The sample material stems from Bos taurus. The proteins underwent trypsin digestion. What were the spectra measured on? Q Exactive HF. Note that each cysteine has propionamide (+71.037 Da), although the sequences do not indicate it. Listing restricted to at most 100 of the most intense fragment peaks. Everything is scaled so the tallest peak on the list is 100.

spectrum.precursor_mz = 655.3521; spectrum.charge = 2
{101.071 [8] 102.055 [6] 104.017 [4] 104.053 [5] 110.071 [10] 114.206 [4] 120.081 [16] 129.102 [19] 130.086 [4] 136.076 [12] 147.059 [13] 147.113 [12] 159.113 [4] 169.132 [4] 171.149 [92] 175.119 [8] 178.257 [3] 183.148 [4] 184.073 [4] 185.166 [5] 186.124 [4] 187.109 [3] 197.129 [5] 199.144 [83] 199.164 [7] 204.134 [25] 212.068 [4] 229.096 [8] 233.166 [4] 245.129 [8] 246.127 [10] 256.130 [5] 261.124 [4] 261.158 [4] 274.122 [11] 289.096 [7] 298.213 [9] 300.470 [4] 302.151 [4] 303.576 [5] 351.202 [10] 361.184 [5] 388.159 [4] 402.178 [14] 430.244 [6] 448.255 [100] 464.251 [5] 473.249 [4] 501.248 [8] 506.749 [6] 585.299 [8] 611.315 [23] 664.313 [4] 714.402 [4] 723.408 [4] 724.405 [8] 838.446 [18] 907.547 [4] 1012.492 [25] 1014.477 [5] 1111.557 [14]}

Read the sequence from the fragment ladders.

Since the precursor at m/z 655.3521 has charge 2+, its neutral mass is 1308.690 Da.

Series: y; read from: C-terminus; start: water plus a proton (19.018):
y1 147.113: +128.095 = K
y2 204.134: +57.021 = G
y3 351.202: +147.068 = F
y4 448.255: +97.053 = P
y5 611.315: +163.060 = Y
y6 724.405: +113.090 = L/I
y7 838.446: +114.041 = N
y8 1012.492: +174.046 = C(+71.04)
y9 1111.557: +99.065 = V
Going from the last y ion to the whole peptide (MH+): 198.14 = a gap consistent with V + V

b ladder, starting at 1.007 for a proton, read from the N-terminus:
b2 199.144: +198.137 = a gap consistent with V + V
b3 298.213: +99.069 = V

What the steps support is <gap 198.137>VCNLYPFGK; they leave the rest open. Read L as L or I.

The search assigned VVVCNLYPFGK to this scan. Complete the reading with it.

Gap 198.137 -> VV (198.137)
Its calculated mass is 1308.690 Da, and the precursor gives 1308.690.

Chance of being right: 99%
Matched peaks: 120.081 [immonium F], 129.102 [y1-H2O], 130.086 [y1-NH3], 136.076 [immonium Y], 147.113 [y1], 171.149 [a2], 186.124 [y2-H2O], 187.109 [y2-NH3], 199.144 [b2], 204.134 [y2], 245.129 [int. PF], 246.127 [int. VC-CO], 261.124 [int. YP], 274.122 [int. VC], 289.096 [int. CN], 298.213 [b3], 302.151 [int. PFG], 351.202 [y3], 402.178 [int. CNL], 430.244 [y4-H2O], 448.255 [y4], 501.248 [int. VCNL], 506.749 [y8 2+], 611.315 [y5], 724.405 [y6], 838.446 [y7], 1012.492 [y8], 1111.557 [y9]